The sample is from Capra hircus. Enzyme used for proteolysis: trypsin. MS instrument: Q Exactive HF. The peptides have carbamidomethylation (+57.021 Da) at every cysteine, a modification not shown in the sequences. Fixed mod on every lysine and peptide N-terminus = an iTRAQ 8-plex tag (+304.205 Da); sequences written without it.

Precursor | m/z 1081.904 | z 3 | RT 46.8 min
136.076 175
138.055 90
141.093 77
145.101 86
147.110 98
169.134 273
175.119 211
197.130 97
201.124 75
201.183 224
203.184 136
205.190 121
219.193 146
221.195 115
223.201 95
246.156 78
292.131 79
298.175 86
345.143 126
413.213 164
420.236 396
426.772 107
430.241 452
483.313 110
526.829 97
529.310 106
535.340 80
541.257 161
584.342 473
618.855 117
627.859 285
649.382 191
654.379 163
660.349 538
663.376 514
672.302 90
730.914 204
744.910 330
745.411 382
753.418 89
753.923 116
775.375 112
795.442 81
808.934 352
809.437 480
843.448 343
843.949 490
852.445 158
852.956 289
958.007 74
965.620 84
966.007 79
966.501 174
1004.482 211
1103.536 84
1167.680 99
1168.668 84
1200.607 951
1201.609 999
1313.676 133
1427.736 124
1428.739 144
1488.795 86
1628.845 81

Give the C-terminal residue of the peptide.
R, that is, arginine.

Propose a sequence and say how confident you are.
DKLSDSAYQSINIPVTQDMVPSAR
Confidence: 0.99

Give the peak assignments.
  136.08 imm(Y)
  169.13 int PV-CO
  175.12 y1
  197.13 int PV
  201.12 int LS
  246.16 y2
  298.18 int PVT
  413.21 y4-NH3
  420.24 b1
  426.77 b2 2+
  430.24 y4
  483.31 b3 2+
  526.83 b4 2+
  529.31 y5
  541.26 int PVTQD
  584.34 b5 2+
  618.86 b6-H2O 2+
  627.86 b6 2+
  654.38 b7-H2O 2+
  660.35 y6
  663.38 b7 2+
  672.30 int PVTQDM
  744.91 b8 2+
  745.41 b8 2+ M+1
  775.38 y7
  808.93 b9 2+
  809.44 b9 2+ M+1
  843.45 b10-H2O 2+
  843.95 b10-NH3 2+
  852.45 b10 2+
  965.62 b3
  966.01 b12 2+
  966.50 b12 2+ M+1
  1004.48 y9
  1103.54 y10
  1167.68 b5
  1200.61 y11
  1201.61 y11 M+1
  1313.68 y12
  1427.74 y13
  1428.74 y13 M+1
  1488.80 b8

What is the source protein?
Complement C5 (A0A8C2PES8), residues 516 to 539 (other genes whose proteins hold it: 1).

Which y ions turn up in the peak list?
y1, y2, y4, y5, y6, y7, y9, y10, y11, y12 and y13.

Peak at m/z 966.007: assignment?
m/z 966.007 is b12 2+: the first 12 residues (DKLSDSAYQSIN), charge 2+.